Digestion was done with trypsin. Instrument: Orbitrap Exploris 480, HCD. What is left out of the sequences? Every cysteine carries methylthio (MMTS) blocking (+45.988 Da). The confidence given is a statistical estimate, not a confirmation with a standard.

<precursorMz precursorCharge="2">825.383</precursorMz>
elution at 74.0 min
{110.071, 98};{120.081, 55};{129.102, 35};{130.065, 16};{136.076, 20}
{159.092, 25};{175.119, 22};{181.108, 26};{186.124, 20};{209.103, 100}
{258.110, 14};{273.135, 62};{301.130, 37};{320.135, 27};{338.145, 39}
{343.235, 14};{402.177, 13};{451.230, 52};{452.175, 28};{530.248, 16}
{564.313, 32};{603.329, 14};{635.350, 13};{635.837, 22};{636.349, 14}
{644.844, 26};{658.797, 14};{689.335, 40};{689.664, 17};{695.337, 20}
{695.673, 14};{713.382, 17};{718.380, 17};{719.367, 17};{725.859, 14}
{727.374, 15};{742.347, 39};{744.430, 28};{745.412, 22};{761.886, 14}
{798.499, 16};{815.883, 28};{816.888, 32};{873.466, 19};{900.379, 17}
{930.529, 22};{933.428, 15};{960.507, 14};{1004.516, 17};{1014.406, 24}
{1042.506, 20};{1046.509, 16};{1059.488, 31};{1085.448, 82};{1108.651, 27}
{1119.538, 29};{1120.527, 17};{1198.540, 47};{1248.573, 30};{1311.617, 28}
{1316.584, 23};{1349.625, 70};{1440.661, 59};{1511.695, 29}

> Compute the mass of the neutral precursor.
1648.751 Da; that is (m/z − 1.00728) times 2.

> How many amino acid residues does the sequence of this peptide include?
A total of 15 residues.

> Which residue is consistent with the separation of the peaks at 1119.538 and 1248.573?
A gap of 129.035 fits glutamate (E), residue mass 129.043.

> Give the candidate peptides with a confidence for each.
NWTEDMEGGISSPVK, confident, 98%

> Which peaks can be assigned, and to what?
129.10: y1-H2O
159.09: imm. W
273.14: a2
301.13: b2
343.24: y3
402.18: b3
744.43: y8
873.47: y9
1004.52: y10
1119.54: y11
1248.57: y12
1349.63: y13
Probable second peptide in the scan: HAELIANSFVDQCR, 2+, precursor 824.88. Ions: y1 175.12, b2 209.10, b3 338.15, b4 451.23, y3 452.18, b5 564.31, b6 635.35, y8 1014.41, y9 1085.45, y10 1198.54, y11 1311.62, y12 1440.66, y13 1511.70